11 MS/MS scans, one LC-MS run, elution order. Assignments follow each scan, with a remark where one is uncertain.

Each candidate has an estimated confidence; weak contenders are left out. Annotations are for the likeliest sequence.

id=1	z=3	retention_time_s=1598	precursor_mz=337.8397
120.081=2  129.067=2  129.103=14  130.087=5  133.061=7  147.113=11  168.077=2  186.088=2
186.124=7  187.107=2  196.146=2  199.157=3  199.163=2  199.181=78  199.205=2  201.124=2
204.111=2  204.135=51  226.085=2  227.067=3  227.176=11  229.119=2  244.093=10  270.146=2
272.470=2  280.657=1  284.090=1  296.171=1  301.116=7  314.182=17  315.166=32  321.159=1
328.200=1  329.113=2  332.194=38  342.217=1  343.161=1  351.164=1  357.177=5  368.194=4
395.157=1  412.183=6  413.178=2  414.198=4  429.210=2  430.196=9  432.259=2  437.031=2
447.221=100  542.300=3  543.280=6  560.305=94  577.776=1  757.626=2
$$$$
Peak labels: nothing assigned
Putative peptide: unidentified

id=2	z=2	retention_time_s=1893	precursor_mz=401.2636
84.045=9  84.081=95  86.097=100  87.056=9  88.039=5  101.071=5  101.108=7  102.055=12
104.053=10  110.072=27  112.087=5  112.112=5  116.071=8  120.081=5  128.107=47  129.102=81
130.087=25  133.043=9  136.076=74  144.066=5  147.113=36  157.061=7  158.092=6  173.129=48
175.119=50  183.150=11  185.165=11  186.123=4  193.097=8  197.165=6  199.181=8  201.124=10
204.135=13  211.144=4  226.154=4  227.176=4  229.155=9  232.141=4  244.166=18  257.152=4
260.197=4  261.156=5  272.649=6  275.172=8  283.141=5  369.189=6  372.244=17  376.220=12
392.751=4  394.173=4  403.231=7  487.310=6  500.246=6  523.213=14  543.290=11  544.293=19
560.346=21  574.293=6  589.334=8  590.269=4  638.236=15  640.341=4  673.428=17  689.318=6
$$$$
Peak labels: 147.11 = y_1 +K | 204.14 = y_2 +G | 275.17 = y_3 +A | 376.22 = y_4 +T | 560.35 = y_6 +AI | 673.43 = y_7 +L | 129.10 = y_1-H2O | 130.09 = y_1-NH3 | 186.12 = y_2-H2O | 101.11 = a_1 | 392.75 = p-NH3++ | 84.08 = K-NH3 immonium | 86.10 = L/I immonium
Putative peptide: KLAITAGK
Posterior probability: 95%
Other possibilities: nothing close
PTMs: none | Elemental formula: C36H68N10O10 | Matched intensity: 41%

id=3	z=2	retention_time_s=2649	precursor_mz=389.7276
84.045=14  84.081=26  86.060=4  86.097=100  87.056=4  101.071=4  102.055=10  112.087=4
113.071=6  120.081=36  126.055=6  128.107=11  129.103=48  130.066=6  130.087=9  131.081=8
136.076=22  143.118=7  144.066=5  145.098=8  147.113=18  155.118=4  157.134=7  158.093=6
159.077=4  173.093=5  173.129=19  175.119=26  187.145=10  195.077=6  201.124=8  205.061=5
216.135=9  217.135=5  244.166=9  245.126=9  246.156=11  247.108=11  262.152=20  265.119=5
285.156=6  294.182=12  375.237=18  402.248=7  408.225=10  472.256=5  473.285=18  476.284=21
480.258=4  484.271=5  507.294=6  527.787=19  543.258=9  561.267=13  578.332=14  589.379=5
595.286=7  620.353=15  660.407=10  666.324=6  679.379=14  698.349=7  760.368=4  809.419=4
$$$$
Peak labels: 147.11 = y_1 +K | 294.18 = y_2 +F | 408.23 = y_3 +N | 507.29 = y_4 +V | 578.33 = y_5 +A | 679.38 = y_6 +T | 201.12 = b_2 +VT | 129.10 = y_1-H2O | 130.09 = y_1-NH3 | 173.13 = a_2 | 244.17 = a_3 | 84.08 = K-NH3 immonium | 87.06 = N immonium | 120.08 = F immonium
Putative peptide: VTAVNFK
Posterior probability: 95%
Other possibilities: nothing close
PTMs: none | Elemental formula: C36H59N9O10 | Matched intensity: 30%

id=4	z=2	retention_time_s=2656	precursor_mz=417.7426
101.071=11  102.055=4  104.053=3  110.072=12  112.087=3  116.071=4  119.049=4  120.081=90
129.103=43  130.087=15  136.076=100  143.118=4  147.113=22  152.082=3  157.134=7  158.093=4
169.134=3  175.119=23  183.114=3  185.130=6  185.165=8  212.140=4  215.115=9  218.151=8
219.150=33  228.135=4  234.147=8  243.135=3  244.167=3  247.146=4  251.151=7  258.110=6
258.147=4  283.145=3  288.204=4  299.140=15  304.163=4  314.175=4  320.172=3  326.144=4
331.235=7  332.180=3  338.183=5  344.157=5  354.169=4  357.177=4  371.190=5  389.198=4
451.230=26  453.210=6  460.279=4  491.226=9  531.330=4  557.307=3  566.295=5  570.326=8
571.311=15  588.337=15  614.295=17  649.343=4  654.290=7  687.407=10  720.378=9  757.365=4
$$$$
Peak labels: 147.11 = y_1 +K | 218.15 = y_2 +A | 331.24 = y_3 +L | 460.28 = y_4 +E | 588.34 = y_5 +Q | 687.41 = y_6 +V | 247.15 = b_2 +FV | 129.10 = y_1-H2O | 130.09 = y_1-NH3 | 570.33 = y_5-H2O | 571.31 = y_5-NH3 | 219.15 = a_2 | 314.18 = ELA internal | 357.18 = VQE internal | 101.07 = Q immonium | 102.06 = E immonium | 120.08 = F immonium
Putative peptide: FVQELAK
Posterior probability: 90%
Other possibilities: nothing close
PTMs: none | Elemental formula: C39H63N9O11 | Matched intensity: 43% | Species: Bombyx mori

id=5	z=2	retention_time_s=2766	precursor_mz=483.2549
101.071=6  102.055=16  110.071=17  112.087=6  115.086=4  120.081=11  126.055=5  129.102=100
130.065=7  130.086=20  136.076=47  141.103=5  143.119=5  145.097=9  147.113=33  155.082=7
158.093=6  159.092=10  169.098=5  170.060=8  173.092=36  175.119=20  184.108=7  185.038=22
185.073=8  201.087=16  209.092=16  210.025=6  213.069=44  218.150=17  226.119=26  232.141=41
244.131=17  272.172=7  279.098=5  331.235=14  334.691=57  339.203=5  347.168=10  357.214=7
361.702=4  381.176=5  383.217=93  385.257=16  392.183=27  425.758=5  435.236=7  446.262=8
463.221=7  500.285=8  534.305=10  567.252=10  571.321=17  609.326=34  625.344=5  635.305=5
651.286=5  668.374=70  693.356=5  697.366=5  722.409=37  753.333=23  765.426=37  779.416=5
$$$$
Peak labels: 175.12 = y_1 +R | 272.17 = y_2 +P | 385.26 = y_3 +L | 500.29 = y_4 +D | 571.32 = y_5 +A | 668.37 = y_6 +P | 334.69 = y_6++ | 765.43 = y_7 +P | 383.22 = y_7++ | 201.09 = b_2 +AE | 158.09 = y_1-NH3 | 173.09 = a_2 | 381.18 = PPAD internal | 102.06 = E immonium | 112.09 = R-NH3 immonium
Putative peptide: AEPPADLPR
Posterior probability: 98%
Other possibilities: nothing close
PTMs: none | Elemental formula: C42H68N12O14 | Matched intensity: 35%
Further peaks fit a co-eluting peptide: DKIYDLAK/2 at m/z 483.27, with 147.11 = y_1 | 218.15 = y_2 | 244.13 = b_2 | 331.24 = y_3 | 357.21 = b_3 | 446.26 = y_4 | 609.33 = y_5 | 635.31 = b_5 | 722.41 = y_6

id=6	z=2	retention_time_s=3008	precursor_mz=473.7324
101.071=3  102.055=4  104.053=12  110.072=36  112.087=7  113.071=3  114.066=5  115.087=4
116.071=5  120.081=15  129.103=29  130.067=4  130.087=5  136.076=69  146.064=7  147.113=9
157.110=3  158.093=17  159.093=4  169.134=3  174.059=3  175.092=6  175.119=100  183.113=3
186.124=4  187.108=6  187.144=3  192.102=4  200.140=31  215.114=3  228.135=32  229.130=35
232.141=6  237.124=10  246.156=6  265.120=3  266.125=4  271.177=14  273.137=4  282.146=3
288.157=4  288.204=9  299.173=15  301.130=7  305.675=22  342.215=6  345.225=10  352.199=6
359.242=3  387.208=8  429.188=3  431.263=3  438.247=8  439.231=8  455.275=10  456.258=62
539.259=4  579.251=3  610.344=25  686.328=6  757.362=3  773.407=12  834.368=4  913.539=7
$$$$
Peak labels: 175.12 = y_1 +R | 232.14 = y_2 +G | 345.23 = y_3 +L | 610.34 = y_5 +HQ | 305.68 = y_5++ | 773.41 = y_6 +Y | 387.21 = y_6++ | 174.06 = b_1 +(ac)-M | 157.11 = y_1-H2O | 158.09 = y_1-NH3 | 215.11 = y_2-NH3 | 455.28 = y_4-H2O | 456.26 = y_4-NH3 | 146.06 = a_1 | 266.13 = HQ internal | 273.14 = YH-CO internal | 299.17 = QLG internal | 301.13 = YH internal | 429.19 = YHQ internal | 101.07 = Q immonium | 104.05 = M immonium | 110.07 = H immonium | 112.09 = R-NH3 immonium | 136.08 = Y immonium
Putative peptide: (ac)-MYHQLGR
Posterior probability: 70%
Other possibilities: another sequence or form [30%]

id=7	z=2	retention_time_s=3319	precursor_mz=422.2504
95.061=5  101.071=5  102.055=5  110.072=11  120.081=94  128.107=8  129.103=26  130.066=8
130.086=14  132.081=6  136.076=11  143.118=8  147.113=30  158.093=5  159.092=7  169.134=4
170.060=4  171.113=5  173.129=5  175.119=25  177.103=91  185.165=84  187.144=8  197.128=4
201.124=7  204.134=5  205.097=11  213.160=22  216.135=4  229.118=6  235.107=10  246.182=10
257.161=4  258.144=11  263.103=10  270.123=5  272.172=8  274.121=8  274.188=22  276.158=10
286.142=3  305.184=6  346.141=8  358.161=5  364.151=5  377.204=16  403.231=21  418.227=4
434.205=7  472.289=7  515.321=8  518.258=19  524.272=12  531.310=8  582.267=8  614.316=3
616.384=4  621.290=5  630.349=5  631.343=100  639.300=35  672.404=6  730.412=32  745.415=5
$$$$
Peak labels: 175.12 = y_1 +R | 274.19 = y_2 +V | 403.23 = y_3 +E | 518.26 = y_4 +D | 631.34 = y_5 +L | 730.41 = y_6 +V | 213.16 = b_2 +IV | 158.09 = y_1-NH3 | 257.16 = y_2-NH3 | 614.32 = y_5-NH3 | 185.17 = a_2 | 358.16 = LDE internal | 102.06 = E immonium
Putative peptide: IVLDEVR
Posterior probability: 98%
Other possibilities: nothing close
PTMs: none | Elemental formula: C37H66N10O12 | Matched intensity: 36% | Species: Bombyx mori

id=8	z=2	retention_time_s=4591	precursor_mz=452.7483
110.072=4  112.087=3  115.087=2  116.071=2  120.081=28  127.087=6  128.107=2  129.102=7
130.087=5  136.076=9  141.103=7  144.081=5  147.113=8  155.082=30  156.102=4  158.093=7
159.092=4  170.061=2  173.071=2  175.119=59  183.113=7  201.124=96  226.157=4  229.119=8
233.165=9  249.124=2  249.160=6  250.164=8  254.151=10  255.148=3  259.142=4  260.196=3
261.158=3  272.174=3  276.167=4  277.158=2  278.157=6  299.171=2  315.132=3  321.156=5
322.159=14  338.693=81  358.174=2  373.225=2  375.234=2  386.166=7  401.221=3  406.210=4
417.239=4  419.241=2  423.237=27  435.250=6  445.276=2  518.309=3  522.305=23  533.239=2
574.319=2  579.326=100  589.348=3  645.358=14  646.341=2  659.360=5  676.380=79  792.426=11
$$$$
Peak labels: 175.12 = y_1 +R | 276.17 = y_2 +T | 423.24 = y_3 +F | 522.31 = y_4 +V | 579.33 = y_5 +G | 676.38 = y_6 +P | 338.69 = y_6++ | 229.12 = b_2 +DL | 158.09 = y_1-NH3 | 259.14 = y_2-NH3 | 406.21 = y_3-NH3 | 201.12 = a_2 | 127.09 = PG-CO internal | 155.08 = PG internal | 249.12 = FT internal | 254.15 = PGV internal | 401.22 = PGVF internal | 112.09 = R-NH3 immonium | 120.08 = F immonium
Putative peptide: DLPGVFTR
Posterior probability: 98%
Other possibilities: nothing close
PTMs: none | Elemental formula: C41H65N11O12 | Matched intensity: 73%

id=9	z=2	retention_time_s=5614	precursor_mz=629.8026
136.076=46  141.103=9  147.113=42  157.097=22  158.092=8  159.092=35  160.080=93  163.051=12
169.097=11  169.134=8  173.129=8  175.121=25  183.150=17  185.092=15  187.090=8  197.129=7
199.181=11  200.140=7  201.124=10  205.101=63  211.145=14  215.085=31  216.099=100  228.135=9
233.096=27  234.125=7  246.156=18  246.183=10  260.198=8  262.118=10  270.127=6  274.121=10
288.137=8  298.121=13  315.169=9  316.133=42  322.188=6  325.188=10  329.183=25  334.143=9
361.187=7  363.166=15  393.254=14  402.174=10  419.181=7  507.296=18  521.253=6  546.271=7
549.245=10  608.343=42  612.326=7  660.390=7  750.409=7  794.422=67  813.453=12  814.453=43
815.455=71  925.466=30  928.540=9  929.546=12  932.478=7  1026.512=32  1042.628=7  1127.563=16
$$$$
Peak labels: 147.11 = y_1 +K | 1026.51 = y_8 | 1127.56 = y_9 +T | 233.10 = b_2 +MT | 200.14 = y_2-H2O | 201.12 = y_2-NH3 | 215.09 = b_2-H2O | 205.10 = a_2 | 334.14 = DFA internal | 159.09 = W immonium
Putative peptide: MTKMWTDFAK
Posterior probability: 60%
Other possibilities: another sequence or form [40%]

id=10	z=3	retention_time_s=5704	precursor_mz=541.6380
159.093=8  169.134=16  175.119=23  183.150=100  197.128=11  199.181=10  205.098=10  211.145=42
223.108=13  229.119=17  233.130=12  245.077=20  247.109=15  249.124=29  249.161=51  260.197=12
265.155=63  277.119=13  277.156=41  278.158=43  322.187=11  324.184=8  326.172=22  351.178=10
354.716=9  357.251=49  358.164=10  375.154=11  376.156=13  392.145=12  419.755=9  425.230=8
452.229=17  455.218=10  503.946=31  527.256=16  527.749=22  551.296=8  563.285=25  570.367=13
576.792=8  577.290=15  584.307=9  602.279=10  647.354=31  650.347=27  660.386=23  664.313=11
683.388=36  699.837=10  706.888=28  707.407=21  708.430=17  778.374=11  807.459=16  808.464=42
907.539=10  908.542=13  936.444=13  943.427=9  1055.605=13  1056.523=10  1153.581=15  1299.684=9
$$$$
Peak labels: nothing assigned
Putative peptide: no reliable match

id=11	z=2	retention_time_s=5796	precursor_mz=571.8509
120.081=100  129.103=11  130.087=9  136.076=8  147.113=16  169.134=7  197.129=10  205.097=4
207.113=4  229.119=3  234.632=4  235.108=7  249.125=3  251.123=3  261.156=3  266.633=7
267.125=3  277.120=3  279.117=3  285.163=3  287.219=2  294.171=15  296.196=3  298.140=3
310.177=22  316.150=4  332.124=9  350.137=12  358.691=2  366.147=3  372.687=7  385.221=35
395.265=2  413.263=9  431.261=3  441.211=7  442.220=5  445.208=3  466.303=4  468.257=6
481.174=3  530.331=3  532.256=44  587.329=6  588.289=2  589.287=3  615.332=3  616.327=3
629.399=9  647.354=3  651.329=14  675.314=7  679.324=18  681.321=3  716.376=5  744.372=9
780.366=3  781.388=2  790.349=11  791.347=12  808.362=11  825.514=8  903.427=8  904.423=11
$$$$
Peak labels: 147.11 = y_1 +K | 261.16 = y_2 +N | 431.26 = y_4 +AV | 530.33 = y_5 +V | 629.40 = y_6 +V | 825.51 = y_8 +PV | 413.26 = y_8++ | 205.10 = b_2 +FG | 129.10 = y_1-H2O | 130.09 = y_1-NH3 | 296.20 = PVV internal | 395.27 = PVVV internal | 466.30 = PVVVA internal | 120.08 = F immonium
Putative peptide: FGIPVVVAVNK
Posterior probability: 90%
Other possibilities: nothing close
PTMs: none | Elemental formula: C55H91N13O13 | Matched intensity: 32%
Further peaks fit a co-eluting peptide: RLDM(ox)FELDSFMYK/3 at m/z 570.93, with 310.18 = y_2 | 385.22 = b_3 | 532.26 = b_4 | 588.29 = y_4 | 675.31 = y_5 | 679.32 = b_5 | 790.35 = y_6 | 808.36 = b_6 | 903.43 = y_7

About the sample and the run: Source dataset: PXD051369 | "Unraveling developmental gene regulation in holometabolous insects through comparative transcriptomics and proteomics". The biological material was derived from Bombyx mori. Sample details: material: whole animal; time: pupa, day 3 post-pupation; stage: pupa. Proteins were subjected to digestion with trypsin. Fragmentation by HCD; spectra measured on Orbitrap Exploris 480.